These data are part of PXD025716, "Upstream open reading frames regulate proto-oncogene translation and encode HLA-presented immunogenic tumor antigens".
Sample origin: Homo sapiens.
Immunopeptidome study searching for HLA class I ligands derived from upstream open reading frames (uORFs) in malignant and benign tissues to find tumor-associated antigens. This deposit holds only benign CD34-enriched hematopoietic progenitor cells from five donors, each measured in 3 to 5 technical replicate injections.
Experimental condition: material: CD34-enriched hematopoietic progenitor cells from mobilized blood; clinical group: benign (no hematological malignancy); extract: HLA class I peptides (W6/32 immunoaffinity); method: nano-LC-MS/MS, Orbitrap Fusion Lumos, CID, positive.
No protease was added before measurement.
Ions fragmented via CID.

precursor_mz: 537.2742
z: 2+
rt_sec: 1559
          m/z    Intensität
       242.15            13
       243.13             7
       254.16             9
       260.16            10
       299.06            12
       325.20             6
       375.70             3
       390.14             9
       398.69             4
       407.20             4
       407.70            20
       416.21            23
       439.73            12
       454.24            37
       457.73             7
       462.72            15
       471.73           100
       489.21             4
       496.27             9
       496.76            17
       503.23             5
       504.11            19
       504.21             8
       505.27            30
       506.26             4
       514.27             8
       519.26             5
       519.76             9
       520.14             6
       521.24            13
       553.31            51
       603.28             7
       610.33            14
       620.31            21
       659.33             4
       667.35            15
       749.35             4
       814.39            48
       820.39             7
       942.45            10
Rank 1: RPAEVGGM[+15.9949]QL [0.99]
Modified residues: oxidation on M8; Chemical formula: C44H76N14O15S; Mass error: +0.3 ppm; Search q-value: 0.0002; Protein: Deoxyuridine 5'-triphosphate nucleotidohydrolase, mitochondrial (DUT, P33316); Protein positions: 105-114; Order taken from the database: R1-P2
Peak labels:
y2: 260.16
y3: 407.20
y5: 521.24
y6: 620.31
y7: 749.35
y8: 820.39
b2: 254.16
b3: 325.20
b4: 454.24
b5: 553.31
b6: 610.33
b7: 667.35
b8: 814.39
b8++: 407.70
b9: 942.45
b9++: 471.73
y2-H2O: 242.15
y2-NH3: 243.13
y5-NH3: 504.21
y6-NH3: 603.28
b8-H2O++: 398.69
b9-H2O++: 462.72
parent-CH4SO++: 505.27
internal-GGM[+15.9949]Q: 390.14